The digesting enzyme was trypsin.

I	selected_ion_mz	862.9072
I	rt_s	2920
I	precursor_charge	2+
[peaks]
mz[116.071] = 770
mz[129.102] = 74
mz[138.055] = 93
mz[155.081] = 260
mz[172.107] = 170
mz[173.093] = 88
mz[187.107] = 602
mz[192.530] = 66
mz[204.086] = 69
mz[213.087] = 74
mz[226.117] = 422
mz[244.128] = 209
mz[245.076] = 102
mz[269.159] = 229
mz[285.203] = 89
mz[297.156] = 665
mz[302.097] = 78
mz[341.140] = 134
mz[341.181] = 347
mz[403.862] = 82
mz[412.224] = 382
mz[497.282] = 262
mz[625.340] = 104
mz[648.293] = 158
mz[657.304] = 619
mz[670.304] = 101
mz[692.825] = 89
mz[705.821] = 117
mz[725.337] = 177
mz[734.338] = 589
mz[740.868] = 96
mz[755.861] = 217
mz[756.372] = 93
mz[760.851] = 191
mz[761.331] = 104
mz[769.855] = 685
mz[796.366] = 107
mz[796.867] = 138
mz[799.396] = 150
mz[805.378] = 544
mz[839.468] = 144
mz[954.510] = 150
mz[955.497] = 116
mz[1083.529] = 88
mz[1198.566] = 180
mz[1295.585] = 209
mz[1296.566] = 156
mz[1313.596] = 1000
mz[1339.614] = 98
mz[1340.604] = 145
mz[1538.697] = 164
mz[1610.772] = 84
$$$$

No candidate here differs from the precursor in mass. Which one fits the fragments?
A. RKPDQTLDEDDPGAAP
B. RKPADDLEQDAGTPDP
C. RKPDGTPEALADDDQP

A

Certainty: 99%
Ions assigned: 116.071 y1, 155.081 internal PG, 187.107 y2, 213.087 internal PD, 226.117 internal PGA, 245.076 internal DE, 285.203 b2, 297.156 y4-H2O, 341.181 internal KPD, 412.224 y5, 497.282 b4, 625.340 b5, 648.293 b11-H2O++, 657.304 b11++, 670.304 internal PDQTLD, 705.821 b12++, 725.337 b13-H2O++, 734.338 b13++, 760.851 b14-H2O++, 761.331 b14-NH3++, 769.855 b14++, 796.366 b15-H2O++, 796.867 b15-NH3++, 805.378 b15++, 839.468 b7, 954.510 b8, 1083.529 b9, 1198.566 b10, 1295.585 b11-H2O, 1296.566 b11-NH3, 1313.596 b11, 1538.697 b14